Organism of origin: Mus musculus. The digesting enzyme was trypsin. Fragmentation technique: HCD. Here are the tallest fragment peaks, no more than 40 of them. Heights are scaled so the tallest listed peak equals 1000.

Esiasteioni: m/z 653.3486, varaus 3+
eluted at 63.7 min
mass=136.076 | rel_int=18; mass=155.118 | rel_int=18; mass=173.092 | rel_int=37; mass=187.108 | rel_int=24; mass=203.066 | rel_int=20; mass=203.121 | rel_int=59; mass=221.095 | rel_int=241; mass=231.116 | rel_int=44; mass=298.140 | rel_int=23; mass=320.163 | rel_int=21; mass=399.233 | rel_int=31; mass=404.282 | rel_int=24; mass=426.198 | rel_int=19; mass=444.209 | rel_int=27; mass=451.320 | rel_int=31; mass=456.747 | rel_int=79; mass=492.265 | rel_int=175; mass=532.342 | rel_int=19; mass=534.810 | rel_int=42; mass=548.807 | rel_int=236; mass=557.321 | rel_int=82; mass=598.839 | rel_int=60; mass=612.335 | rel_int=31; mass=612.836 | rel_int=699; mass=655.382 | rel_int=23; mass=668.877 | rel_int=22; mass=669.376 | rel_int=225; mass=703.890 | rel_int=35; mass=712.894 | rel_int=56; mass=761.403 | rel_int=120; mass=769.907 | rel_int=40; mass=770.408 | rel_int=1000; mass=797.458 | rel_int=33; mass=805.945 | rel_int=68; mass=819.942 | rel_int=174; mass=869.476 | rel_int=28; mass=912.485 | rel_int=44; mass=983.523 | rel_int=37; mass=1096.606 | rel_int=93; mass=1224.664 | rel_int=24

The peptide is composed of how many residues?
The peptide is 15 residues long.

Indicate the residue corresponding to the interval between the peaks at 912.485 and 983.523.
Observed difference: 71.038. Matching residue: alanine (A). Residue mass: 71.037.

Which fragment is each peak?
internal SD 203.066 | internal VM-CO 203.121 | y2 221.095 | internal VM 231.116 | y3 320.163 | b4²⁺ 399.233 | b1 404.282 | internal QISD 444.209 | b5²⁺ 456.747 | b6²⁺ 492.265 | b2 532.342 | b7²⁺ 548.807 | b8²⁺ 612.836 | b9²⁺ 669.376 | b10-H2O²⁺ 703.890 | b10²⁺ 712.894 | b11-H2O²⁺ 761.403 | b11²⁺ 770.408 | b4 797.458 | b12²⁺ 819.942 | b13²⁺ 869.476 | b5 912.485 | b6 983.523 | b7 1096.606 | b8 1224.664

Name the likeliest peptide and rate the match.
[+304.2071]-VQHQDALQISDVVMA, probability 0.99

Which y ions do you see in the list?
y2 and y3.

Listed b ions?
b1, b2, b4, b5, b6, b7, b8, b9, b10, b11, b12 and b13.

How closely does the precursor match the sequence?
Error -1.2 ppm vs. calculated m/z 653.3494.

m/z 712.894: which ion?
mz=712.894; ion=b10²⁺; description=the first 10 residues (VQHQDALQIS), charge 2+